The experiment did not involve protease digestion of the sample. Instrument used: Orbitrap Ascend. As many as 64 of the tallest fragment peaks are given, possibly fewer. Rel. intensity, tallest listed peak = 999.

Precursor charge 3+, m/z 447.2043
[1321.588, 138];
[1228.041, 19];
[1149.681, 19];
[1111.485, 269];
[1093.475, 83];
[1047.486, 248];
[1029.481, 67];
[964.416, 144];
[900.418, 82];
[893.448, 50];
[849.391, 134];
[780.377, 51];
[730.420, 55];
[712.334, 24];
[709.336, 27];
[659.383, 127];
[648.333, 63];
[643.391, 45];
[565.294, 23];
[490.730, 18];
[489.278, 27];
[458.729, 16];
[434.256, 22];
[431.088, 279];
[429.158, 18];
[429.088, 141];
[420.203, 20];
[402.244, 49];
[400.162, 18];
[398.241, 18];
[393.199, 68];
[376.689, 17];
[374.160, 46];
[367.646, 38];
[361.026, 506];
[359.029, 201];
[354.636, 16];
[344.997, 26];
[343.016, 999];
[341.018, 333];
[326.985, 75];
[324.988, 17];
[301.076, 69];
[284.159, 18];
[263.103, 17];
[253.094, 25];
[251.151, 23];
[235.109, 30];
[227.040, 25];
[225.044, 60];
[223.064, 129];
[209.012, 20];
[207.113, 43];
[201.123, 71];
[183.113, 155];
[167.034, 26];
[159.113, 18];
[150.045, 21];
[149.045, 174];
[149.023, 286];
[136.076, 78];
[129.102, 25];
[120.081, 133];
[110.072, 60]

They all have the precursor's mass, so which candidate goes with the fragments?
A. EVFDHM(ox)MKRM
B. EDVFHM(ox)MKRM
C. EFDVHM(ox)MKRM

Answer: A
Counting the matched b and y ions gives 6 for A, 4 for B and 4 for C.

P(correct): 0.90
Not ruled out: EVFDHMM(ox)KRM (confidence 0.05)
Peaks accounted for (first sequence):
- 1111.485: y8+
- 1047.486: y8-CH4SO+
- 964.416: y7+
- 849.391: y6+
- 120.081: F immonium
- 1093.475: y8-H2O+
- 900.418: y7-CH4SO+
- 201.123: a2+
- 648.333: y5-CH4SO+
- 110.072: H immonium
- 712.334: y5+
- 565.294: y4+
- 434.256: y3+